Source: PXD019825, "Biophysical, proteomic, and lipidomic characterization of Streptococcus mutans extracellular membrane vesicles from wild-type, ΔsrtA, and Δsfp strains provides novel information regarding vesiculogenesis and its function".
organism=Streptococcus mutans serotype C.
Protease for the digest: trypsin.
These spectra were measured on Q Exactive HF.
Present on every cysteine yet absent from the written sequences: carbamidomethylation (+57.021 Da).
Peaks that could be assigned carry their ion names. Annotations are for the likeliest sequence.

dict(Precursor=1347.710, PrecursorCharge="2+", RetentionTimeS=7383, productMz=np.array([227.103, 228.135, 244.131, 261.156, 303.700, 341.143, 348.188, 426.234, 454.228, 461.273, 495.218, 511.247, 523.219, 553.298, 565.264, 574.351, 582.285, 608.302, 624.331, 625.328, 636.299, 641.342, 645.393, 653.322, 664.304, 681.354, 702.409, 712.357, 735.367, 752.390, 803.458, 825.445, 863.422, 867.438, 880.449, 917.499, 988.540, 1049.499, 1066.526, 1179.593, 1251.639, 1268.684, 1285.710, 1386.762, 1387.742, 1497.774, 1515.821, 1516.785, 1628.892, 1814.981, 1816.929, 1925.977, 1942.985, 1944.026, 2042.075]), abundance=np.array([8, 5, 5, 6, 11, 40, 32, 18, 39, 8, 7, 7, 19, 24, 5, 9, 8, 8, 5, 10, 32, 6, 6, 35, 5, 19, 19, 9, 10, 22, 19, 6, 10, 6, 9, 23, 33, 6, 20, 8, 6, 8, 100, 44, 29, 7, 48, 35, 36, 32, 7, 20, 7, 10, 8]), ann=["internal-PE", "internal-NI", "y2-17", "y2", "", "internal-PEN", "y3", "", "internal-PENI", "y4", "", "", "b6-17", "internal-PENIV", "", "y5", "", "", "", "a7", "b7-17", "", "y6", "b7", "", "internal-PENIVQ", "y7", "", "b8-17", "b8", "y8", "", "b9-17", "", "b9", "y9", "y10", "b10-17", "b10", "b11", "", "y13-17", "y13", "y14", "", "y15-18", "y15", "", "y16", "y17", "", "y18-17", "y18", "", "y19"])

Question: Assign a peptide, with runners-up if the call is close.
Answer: AGAPENIVQWIETPSIANTGALISNK (high, 99%)

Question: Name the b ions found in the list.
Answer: b7, b8, b9, b10 and b11.